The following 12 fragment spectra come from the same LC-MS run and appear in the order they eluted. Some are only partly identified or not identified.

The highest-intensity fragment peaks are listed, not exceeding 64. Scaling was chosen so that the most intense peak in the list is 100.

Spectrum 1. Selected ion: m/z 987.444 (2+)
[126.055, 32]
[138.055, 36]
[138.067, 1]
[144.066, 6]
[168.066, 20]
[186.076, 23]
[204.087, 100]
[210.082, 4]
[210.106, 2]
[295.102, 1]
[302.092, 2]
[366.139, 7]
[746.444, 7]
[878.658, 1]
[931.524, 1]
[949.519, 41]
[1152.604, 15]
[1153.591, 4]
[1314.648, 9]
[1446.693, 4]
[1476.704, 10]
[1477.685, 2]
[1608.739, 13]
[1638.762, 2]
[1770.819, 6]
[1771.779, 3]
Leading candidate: no confident match

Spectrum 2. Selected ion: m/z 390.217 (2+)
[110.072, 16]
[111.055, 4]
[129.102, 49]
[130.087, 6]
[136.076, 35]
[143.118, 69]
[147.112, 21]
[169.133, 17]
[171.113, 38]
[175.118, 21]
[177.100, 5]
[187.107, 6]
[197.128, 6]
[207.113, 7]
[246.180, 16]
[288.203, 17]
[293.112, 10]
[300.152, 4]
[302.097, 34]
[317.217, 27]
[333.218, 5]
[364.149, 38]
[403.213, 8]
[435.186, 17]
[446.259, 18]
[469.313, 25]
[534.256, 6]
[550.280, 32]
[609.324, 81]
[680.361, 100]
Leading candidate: VAYEAVK
ID confidence: 98%
Formula: C36H58N8O11; Monoisotopic mass: 778.4225 Da; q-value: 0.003
Ions assigned: 129.102: y1-18 | 130.087: y1-17 | 136.076: immonium Y | 143.118: a2 | 147.112: y1 | 171.113: b2 | 246.180: y2 | 293.112: int. YE | 300.152: int. EAV | 317.217: y3 | 364.149: int. AYE | 435.186: int. AYEA | 446.259: y4 | 534.256: b5 | 609.324: y5 | 680.361: y6

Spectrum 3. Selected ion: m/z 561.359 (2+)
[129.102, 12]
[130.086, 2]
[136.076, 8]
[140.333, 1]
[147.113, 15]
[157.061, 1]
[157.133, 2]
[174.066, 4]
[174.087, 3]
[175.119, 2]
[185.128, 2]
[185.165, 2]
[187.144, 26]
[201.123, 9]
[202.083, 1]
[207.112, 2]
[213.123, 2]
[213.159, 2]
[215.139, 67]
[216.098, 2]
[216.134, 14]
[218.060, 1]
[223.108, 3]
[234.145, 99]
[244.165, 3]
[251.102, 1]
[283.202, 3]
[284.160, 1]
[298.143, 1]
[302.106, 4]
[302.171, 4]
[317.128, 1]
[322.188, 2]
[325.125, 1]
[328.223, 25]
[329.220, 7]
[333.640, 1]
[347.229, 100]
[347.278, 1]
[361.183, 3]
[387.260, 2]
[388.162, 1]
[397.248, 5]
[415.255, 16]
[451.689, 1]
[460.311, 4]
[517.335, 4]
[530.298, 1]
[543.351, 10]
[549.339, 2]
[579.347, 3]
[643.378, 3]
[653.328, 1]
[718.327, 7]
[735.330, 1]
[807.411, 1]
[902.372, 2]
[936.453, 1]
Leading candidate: not identified

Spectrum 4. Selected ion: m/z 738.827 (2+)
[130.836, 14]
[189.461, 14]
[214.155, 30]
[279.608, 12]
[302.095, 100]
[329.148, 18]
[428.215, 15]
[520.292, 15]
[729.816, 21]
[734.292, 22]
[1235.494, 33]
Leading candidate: QIDASDLDEAEDR
ID confidence: 35%
Competing matches: QIDASDIDEAEDR - 35%
Ions assigned for the leading candidate: 214.155: a2 | 428.215: b4 | 729.816: parent-18^2 | 734.292: y6 | 1235.494: y11

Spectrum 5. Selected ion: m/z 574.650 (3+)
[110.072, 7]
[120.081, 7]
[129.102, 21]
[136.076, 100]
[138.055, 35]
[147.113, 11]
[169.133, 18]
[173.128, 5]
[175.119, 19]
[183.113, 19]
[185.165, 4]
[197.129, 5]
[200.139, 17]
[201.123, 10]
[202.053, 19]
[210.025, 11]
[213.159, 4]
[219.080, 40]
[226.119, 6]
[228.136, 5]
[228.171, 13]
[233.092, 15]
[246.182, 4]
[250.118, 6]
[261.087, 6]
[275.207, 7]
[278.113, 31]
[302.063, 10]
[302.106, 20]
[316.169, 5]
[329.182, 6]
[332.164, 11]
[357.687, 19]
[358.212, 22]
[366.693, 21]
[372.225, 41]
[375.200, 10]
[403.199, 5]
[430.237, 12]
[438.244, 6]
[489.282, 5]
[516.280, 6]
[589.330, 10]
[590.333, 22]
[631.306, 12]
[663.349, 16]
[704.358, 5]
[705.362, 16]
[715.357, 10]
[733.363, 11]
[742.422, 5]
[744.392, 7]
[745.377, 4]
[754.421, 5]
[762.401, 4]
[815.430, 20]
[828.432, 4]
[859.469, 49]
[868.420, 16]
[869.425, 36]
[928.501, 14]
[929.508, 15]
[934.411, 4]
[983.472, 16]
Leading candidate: QVAVNHTIPVYQPQK
ID confidence: 55%
Ions assigned: 110.072: immonium H | 129.102: y1-18 | 136.076: immonium Y | 147.113: y1 | 200.139: a2 | 228.136: b2 | 316.169: b6-18^2 | 366.693: b7-18^2 | 372.225: y3 | 430.237: y7^2 | 663.349: y5 | 733.363: b7-17 | 745.377: y6-17 | 859.469: y7
Further peaks fit a co-eluting peptide: AM(+15.99)IALDGTPNK [z=2] - 219.080: b2 | 332.164: b3 | 358.212: y3 | 403.199: b4 | 516.280: y5 | 631.306: y6 | 744.392: y7 | 815.430: y8

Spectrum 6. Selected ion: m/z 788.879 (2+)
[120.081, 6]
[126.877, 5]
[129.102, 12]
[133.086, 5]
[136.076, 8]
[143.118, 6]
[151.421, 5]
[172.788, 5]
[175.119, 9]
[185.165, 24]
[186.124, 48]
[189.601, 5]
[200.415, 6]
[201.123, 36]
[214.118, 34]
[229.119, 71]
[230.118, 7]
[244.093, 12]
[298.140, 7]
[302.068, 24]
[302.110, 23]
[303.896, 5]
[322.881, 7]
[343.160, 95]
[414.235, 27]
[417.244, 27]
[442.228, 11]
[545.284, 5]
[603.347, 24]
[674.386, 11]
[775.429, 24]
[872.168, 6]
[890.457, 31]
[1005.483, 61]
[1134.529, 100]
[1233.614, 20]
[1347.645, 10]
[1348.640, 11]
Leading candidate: no confident match

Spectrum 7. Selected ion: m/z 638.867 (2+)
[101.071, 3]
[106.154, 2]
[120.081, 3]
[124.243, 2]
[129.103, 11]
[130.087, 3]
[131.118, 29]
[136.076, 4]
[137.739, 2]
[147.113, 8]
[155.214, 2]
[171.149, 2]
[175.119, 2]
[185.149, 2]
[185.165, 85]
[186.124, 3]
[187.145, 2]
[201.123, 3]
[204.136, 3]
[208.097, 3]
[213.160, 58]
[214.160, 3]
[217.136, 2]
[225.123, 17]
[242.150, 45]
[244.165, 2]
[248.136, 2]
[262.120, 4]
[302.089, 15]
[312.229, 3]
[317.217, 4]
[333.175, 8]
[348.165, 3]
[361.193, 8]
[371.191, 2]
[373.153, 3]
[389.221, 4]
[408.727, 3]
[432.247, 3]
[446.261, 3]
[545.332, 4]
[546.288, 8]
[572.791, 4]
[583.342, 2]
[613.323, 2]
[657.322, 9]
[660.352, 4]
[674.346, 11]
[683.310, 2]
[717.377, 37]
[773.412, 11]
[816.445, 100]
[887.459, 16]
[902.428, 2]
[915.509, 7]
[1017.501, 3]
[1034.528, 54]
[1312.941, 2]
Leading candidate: unknown
A peptide near this m/z would explain some peaks: LQFNVQNDGLK [z=2] - 147.113: y1 | 242.150: b2 | 317.217: y3 | 389.221: b3 | 432.247: y4 | 546.288: y5 | 674.346: y6 | 773.412: y7 | 887.459: y8 | 1034.528: y9

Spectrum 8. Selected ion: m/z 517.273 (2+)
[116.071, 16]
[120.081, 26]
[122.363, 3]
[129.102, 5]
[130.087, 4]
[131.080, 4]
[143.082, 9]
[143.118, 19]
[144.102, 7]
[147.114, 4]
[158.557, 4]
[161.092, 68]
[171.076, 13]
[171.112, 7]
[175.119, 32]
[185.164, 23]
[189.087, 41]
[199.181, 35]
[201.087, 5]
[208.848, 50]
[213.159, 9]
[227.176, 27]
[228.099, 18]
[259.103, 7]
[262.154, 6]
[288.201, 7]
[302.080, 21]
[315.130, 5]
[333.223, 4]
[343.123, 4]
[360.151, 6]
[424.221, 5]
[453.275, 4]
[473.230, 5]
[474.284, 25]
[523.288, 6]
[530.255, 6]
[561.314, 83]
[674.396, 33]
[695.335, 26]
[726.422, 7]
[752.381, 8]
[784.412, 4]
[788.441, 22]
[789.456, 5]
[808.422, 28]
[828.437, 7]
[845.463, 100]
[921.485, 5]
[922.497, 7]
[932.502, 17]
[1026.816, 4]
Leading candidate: TSNGGNRLSK
ID confidence: 50%
Competing matches: TSGNGNRLSK - 10%
Ions assigned for the leading candidate: 129.102: y1-18 | 130.087: y1-17 | 147.114: y1 | 161.092: a2 | 171.076: b2-18 | 189.087: b2 | 259.103: int. SNG | 343.123: b4-17 | 360.151: b4 | 674.396: y6 | 828.437: y8-17 | 845.463: y8 | 932.502: y9

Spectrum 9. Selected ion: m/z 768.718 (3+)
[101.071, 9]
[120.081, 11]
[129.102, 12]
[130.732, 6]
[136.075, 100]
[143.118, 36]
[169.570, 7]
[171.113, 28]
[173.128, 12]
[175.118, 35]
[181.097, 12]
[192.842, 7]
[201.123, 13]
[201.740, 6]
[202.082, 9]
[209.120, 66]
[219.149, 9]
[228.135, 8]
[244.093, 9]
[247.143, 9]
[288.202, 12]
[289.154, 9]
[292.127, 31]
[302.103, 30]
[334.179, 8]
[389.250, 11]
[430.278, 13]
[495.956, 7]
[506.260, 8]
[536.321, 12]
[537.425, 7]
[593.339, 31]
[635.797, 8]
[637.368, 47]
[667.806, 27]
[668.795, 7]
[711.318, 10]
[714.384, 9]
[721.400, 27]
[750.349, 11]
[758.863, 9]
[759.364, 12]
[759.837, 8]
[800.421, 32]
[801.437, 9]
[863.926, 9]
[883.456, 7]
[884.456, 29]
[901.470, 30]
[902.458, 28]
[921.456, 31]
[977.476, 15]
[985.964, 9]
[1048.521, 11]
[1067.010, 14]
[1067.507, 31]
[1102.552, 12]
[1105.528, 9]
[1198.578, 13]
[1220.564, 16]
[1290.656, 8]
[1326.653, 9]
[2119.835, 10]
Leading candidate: unknown

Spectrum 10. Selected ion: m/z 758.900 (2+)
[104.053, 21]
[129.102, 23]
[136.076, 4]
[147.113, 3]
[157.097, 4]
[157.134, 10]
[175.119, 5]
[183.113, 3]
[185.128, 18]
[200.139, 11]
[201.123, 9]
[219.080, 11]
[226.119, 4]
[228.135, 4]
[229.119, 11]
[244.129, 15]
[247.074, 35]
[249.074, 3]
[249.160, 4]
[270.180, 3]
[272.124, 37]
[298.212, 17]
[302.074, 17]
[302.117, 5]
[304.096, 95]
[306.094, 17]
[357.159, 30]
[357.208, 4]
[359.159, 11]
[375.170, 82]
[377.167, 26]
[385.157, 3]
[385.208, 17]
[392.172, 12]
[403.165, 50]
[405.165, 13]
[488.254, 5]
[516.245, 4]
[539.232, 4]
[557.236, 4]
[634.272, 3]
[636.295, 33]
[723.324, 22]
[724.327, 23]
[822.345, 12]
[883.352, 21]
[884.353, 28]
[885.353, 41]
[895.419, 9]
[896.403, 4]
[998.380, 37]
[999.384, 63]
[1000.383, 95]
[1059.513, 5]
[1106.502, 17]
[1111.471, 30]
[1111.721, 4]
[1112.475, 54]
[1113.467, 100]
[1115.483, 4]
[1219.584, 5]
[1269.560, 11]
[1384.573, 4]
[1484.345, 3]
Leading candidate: AIILGNLADSSDEAK
ID confidence: 50%
Ions assigned: 129.102: y1-18 | 147.113: y1 | 157.134: a2 | 185.128: b2 | 200.139: y2-18 | 201.123: y2-17 | 298.212: b3 | 403.165: y8-17^2 | 516.245: y10-18^2 | 636.295: y6 | 822.345: y8 | 1106.502: y11 | 1219.584: y12
Further peaks fit a co-eluting peptide: MDGVIDC(+57.02)SPFGC(+57.02)R [z=2] - 175.119: y1 | 247.074: b2 | 304.096: b3 | 392.172: y3 | 723.324: y6 | 883.352: y7 | 998.380: y8 | 1111.471: y9

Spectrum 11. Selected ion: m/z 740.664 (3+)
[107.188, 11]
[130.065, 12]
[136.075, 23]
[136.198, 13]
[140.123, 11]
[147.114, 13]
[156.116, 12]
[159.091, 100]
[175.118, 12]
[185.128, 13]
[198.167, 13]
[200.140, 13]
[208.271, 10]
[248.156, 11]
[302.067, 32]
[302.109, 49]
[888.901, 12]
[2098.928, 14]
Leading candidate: unassigned

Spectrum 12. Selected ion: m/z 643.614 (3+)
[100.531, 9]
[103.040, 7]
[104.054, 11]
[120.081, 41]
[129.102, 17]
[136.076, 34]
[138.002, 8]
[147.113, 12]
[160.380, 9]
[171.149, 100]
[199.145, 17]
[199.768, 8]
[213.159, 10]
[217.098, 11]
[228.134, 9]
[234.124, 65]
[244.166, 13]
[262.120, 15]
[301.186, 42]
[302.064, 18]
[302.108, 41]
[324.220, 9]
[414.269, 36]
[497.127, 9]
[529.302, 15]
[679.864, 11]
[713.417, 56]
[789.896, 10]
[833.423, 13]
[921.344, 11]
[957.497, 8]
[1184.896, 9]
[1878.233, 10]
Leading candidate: none found

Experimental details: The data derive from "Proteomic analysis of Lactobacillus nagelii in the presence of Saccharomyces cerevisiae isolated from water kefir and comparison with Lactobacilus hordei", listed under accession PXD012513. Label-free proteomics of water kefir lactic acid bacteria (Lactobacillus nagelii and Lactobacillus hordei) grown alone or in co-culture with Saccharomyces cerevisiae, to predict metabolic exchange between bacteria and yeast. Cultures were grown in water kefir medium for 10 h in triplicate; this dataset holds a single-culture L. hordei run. The sample: organism: Liquorilactobacillus hordei; strain: TMW 1.1822; material: whole culture cells; treatment: none (single culture); time: 10 hour; medium: water kefir medium. The proteins had been digested by trypsin. The instrument in this experiment was Q Exactive HF; ions were fragmented by HCD.